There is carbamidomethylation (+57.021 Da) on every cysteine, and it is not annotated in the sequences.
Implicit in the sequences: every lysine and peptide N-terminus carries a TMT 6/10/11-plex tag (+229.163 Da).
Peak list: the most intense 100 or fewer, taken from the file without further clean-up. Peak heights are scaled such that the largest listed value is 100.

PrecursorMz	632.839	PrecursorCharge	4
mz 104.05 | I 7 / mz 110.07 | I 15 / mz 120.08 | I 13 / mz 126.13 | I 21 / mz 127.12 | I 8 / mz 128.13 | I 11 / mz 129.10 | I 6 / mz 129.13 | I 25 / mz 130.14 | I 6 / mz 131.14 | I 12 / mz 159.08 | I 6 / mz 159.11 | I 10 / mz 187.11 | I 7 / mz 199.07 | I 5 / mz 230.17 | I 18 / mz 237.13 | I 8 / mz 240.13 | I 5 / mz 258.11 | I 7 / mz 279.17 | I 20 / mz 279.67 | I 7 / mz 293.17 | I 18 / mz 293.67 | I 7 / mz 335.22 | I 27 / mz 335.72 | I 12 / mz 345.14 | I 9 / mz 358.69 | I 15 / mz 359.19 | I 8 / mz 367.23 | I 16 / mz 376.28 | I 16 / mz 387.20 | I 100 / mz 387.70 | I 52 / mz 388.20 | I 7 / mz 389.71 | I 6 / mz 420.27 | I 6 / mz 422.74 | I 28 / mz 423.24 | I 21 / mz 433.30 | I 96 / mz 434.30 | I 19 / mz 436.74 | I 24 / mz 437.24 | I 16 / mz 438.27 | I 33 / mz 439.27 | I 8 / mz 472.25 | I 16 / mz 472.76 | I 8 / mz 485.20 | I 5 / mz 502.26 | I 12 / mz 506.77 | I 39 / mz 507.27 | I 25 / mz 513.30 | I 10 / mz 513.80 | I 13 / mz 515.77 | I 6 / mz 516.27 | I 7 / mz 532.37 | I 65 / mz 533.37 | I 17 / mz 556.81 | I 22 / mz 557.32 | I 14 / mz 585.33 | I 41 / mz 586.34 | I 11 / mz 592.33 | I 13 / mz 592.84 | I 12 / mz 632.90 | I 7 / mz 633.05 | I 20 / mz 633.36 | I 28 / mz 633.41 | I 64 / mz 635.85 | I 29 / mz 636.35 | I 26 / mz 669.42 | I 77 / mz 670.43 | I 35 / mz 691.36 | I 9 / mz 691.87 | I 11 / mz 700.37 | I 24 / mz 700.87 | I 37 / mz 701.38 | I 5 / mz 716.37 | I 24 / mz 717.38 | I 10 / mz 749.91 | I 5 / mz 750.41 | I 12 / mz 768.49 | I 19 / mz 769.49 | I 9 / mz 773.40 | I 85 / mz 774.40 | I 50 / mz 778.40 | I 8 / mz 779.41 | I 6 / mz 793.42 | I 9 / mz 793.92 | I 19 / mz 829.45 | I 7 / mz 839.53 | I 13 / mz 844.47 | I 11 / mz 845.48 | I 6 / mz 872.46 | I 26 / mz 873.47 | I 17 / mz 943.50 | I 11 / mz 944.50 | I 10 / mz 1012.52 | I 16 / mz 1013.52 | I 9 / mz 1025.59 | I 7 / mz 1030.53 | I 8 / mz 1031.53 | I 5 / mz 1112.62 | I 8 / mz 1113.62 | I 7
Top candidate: HAFMGVASVESASGEAVHVGK (99%)
Chemical formula: C105[13C]8H180N28[15N]2O33S; Calculated monoisotopic mass: 2527.3259 Da; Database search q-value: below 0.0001; Neutral mass: 2527.327 Da
What each peak is:
376.28: y1 +K
433.30: y2 +G
532.37: y3 +V
669.42: y4 +H
335.22: y4^2
768.49: y5 +V
839.53: y6 +A
420.27: y6^2
1025.59: y8 +GE
513.30: y8^2
1112.62: y9 +S
556.81: y9^2
592.33: y10^2 +A
635.85: y11^2 +S
700.37: y12^2 +E
749.91: y13^2 +V
793.42: y14^2 +S
367.23: b1 +H
438.27: b2 +A
585.33: b3 +F
293.17: b3^2
716.37: b4 +M
358.69: b4^2
773.40: b5 +G
387.20: b5^2
872.46: b6 +V
436.74: b6^2
943.50: b7 +A
472.25: b7^2
1030.53: b8 +S
515.77: b8^2
691.36: y12-H2O^2
1012.52: b8-H2O
506.77: b8-H2O^2
844.47: a6
159.08: AS internal
159.11: SV-CO internal
187.11: SV internal
237.13: VH internal
258.11: GEA internal
345.14: ASGE internal
104.05: imm. M
110.07: imm. H
120.08: imm. F
230.17: intact tag
126.13: tag reporter
127.12: tag reporter
128.13: tag reporter
129.13: tag reporter
130.14: tag reporter
131.14: tag reporter
293.67: b3^2 isotope
335.72: y4^2 isotope
359.19: b4^2 isotope
387.70: b5^2 isotope
388.20: b5^2 2nd isotope
434.30: y2 isotope
437.24: b6^2 isotope
439.27: b2 isotope
472.76: b7^2 isotope
507.27: b8-H2O^2 isotope
513.80: y8^2 isotope
516.27: b8^2 isotope
533.37: y3 isotope
557.32: y9^2 isotope
586.34: b3 isotope
592.84: y10^2 isotope
636.35: y11^2 isotope
670.43: y4 isotope
691.87: y12-H2O^2 isotope
700.87: y12^2 isotope
701.38: y12^2 2nd isotope
717.38: b4 isotope
769.49: y5 isotope
774.40: b5 isotope
845.48: a6 isotope
873.47: b6 isotope
944.50: b7 isotope
1013.52: b8-H2O isotope
1031.53: b8 isotope
1113.62: y9 isotope

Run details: Sample source (organism): Felis catus. Recorded for this sample: material: kidney medulla. The digestion used trypsin. These spectra were measured on Orbitrap Fusion Lumos.